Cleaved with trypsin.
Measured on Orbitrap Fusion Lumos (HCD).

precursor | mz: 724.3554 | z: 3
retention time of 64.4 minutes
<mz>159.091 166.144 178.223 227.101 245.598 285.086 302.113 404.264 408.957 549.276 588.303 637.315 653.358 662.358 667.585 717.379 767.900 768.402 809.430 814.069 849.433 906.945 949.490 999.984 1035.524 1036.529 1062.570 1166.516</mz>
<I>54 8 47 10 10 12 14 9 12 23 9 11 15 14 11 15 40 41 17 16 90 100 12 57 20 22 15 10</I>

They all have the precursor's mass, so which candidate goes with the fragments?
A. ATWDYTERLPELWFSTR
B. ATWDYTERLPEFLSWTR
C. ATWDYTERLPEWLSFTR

ATWDYTERLPEFLSWTR, option B. The number of matched b and y ions is 7 for A, 9 for B and 7 for C.

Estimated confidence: 0.99
Fragment matches: {"imm(W)": 159.091, "internal PE": 227.101, "internal WD": 302.113, "y4": 549.276, "y5": 662.358, "y11^2+": 717.379, "y12^2+": 767.900, "y12^2+ 13C": 768.402, "y6": 809.430, "y13^2+": 849.433, "y14^2+": 906.945, "y15^2+": 999.984, "y8": 1035.524, "y8 13C": 1036.529}